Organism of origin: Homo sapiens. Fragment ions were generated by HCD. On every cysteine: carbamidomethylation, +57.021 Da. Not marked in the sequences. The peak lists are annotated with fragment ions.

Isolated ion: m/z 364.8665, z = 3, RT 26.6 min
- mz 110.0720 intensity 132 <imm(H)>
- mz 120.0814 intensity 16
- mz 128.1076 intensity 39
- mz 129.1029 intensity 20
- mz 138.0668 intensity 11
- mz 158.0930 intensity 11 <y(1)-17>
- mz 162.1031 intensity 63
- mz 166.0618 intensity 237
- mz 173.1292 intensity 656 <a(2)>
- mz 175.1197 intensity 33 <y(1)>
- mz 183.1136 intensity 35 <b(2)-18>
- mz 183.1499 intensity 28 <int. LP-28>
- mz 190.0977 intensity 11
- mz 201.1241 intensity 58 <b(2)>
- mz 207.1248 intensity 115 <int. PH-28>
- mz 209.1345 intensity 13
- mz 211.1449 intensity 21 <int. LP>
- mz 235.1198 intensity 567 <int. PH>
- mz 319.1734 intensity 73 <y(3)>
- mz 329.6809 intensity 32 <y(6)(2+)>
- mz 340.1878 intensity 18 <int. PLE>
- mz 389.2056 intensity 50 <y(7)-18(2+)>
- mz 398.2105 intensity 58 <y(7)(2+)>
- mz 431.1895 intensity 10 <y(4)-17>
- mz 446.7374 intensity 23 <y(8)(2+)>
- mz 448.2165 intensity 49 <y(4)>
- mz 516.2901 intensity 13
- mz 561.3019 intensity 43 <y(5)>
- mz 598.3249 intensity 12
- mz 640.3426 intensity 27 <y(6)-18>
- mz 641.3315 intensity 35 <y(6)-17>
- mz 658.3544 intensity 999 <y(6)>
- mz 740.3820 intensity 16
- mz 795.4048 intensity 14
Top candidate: SLPHPLEGSR
Probability correct: 99%
Calculated monoisotopic mass: 1091.5724 Da | Cleavages seen: 7 of 9 | Protein match: Opioid growth factor receptor (OGFR, Q9NZT2) | Order not shown by the fragments: S1-L2, G8-S9